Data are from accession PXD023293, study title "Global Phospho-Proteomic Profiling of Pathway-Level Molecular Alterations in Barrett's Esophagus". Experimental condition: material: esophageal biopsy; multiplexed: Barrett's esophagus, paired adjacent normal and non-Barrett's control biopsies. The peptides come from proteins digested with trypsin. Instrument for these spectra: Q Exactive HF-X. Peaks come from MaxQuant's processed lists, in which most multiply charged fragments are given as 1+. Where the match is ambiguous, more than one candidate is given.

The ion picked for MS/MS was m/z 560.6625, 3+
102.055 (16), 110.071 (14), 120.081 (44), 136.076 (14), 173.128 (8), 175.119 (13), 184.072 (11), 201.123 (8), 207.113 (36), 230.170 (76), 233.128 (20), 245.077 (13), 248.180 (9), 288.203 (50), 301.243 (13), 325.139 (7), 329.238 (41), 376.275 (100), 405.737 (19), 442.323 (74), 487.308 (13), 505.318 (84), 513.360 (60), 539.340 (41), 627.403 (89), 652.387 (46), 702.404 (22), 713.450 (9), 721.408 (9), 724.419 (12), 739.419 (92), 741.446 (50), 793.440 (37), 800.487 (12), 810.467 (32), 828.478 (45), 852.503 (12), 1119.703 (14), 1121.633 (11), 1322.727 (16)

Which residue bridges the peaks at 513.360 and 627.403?
Here the gap is 114.043, a match for asparagine (N) with its residue mass of 114.043.

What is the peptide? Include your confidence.
(+229.16)-VLANNSLSFEK(+229.16)
How sure: 99%

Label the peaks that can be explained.
102.06: immonium E, 120.08: immonium F, 173.13: int. SL-CO, 201.12: int. SL, 230.17: whole tag, 301.24: a1, 329.24: b1, 376.28: y1, 442.32: b2, 487.31: y2-H2O, 505.32: y2, 513.36: b3, 627.40: b4, 652.39: y3, 713.45: a5, 721.41: y4-H2O, 724.42: b5-NH3, 739.42: y4, 741.45: b5, 800.49: a6, 810.47: b6-H2O, 828.48: b6, 852.50: y5

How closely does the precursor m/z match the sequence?
The error is -0.2 ppm relative to the theoretical m/z of 560.6626.

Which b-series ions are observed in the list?
b1, b2, b3, b4, b5 and b6.